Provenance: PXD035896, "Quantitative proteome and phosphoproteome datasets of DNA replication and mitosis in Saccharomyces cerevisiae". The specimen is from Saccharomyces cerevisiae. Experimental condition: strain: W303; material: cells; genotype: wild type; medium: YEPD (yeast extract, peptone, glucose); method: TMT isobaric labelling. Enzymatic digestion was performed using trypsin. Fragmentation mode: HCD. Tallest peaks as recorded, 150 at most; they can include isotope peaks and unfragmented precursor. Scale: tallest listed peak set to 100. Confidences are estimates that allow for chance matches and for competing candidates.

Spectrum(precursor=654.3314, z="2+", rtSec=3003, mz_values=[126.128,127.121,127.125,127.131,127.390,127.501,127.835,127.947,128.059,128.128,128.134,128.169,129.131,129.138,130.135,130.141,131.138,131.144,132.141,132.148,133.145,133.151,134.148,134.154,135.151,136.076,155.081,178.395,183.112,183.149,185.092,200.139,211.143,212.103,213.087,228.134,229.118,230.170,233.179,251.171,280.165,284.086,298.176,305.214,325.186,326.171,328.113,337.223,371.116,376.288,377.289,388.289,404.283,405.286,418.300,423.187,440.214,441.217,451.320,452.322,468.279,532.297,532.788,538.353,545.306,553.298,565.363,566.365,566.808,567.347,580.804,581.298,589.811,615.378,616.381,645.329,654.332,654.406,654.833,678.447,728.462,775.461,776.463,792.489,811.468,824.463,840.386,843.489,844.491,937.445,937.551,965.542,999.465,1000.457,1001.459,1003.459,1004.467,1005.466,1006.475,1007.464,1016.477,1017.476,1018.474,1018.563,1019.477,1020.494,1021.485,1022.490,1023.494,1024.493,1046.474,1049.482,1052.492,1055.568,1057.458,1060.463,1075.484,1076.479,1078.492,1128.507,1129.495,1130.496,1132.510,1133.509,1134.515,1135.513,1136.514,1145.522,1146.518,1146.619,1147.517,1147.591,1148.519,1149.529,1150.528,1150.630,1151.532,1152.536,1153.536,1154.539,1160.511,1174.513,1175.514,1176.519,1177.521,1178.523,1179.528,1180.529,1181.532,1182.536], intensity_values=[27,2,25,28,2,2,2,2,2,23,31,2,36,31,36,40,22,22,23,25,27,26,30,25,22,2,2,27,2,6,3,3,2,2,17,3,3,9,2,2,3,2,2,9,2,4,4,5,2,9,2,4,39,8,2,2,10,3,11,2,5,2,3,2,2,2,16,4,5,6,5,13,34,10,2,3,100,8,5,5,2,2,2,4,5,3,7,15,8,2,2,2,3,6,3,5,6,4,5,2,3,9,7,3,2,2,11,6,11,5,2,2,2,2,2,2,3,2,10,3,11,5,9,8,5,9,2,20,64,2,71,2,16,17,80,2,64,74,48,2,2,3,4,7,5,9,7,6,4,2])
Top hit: no peptide assigned
Neutral mass: 1306.648 Da